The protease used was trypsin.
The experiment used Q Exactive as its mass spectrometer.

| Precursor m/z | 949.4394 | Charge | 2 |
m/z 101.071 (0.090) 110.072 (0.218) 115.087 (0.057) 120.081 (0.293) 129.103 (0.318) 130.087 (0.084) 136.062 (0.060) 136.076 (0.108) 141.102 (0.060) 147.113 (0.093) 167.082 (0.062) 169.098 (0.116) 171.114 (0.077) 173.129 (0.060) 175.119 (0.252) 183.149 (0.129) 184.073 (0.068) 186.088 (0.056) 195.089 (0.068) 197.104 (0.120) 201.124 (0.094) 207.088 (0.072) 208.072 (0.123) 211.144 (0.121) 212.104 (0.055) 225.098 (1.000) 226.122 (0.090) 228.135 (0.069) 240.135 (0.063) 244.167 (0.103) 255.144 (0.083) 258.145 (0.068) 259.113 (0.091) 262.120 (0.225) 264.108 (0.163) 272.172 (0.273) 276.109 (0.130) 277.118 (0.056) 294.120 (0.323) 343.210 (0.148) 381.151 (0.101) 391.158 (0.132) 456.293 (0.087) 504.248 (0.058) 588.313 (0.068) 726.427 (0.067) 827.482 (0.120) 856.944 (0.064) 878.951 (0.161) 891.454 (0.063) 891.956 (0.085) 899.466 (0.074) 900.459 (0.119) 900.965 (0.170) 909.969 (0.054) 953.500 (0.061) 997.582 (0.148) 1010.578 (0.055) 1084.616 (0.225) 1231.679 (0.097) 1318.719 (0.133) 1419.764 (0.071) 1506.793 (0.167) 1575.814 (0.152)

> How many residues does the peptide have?
Residues: 18.

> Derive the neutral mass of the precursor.
It comes to 1896.864 Da, via (m/z − 1.00728) × 2.

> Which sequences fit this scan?
SHS(+79.97)STSFSGLTNGVLAPR 95%

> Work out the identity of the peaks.
y1 = 175.119, y2 = 272.172, y3 = 343.210, y4 = 456.293, y7 = 726.427, y8 = 827.482, y10 = 997.582, y11 = 1084.616, y12 = 1231.679, y13 = 1318.719, y14 = 1419.764, y15 = 1506.793, b2 = 225.098, y2-NH3 = 255.144, y16-H3PO4 = 1575.814, y17-H3PO4^2 = 856.944, b2-H2O = 207.088, b3-H3PO4 = 294.120, b4-H3PO4 = 381.151, a2 = 197.104, precursor-H3PO4^2 = 900.459, internal-AP-CO = 141.102, internal-AP = 169.098, internal-GL = 171.114, internal-SGL-H2O = 240.135, internal-SGL = 258.145, imm. H = 110.072, imm. F = 120.081, precursor-H3PO4^2 iso1 = 900.965

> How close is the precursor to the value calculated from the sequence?
A theoretical m/z of 949.4438 puts the error at -4.7 ppm.

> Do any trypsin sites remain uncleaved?
No site was missed.